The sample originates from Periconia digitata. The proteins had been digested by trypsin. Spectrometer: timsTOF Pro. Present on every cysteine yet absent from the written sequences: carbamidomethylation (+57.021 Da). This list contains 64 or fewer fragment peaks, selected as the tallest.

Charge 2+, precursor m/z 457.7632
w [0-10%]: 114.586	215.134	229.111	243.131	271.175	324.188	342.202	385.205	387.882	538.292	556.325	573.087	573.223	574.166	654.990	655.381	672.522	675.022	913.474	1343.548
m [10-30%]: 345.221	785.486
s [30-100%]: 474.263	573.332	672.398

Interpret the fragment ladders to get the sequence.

The neutral mass of the precursor (m/z 457.7632, 2+) is 913.512 Da.

Reading from the C-terminal end, the y series starts at water plus a proton (19.018):
y 345.221: +326.203 = a stretch of undetermined residues
y 474.263: +129.042 = E
y 573.332: +99.069 = V
y 672.398: +99.066 = V
y 785.486: +113.088 = L/I
Subtracting the last y ion from MH+: 129.03 = E

The b series is read from the N-terminus and starts from a proton (1.007):
b2 243.131: +242.124 = maybe E + L/I, or K + N; order not shown
b3 342.202: +99.071 = V

That gives ELVVE<326.203>; these steps do not settle the rest. Any L could be I.

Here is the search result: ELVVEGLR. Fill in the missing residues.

326.203: GLR, 326.207 by calculation
Total: 913.523 Da calculated, 913.512 Da from the precursor.

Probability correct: 0.99
Fragment assignments: 345.22 [y3]; 474.26 [y4]; 573.33 [y5]; 672.40 [y6]; 785.49 [y7]; 243.13 [b2]; 342.20 [b3]; 271.18 [y2-NH3]; 655.38 [y6-NH3]; 324.19 [b3-H2O]; 215.13 [a2]; 385.21 [internal VVEG]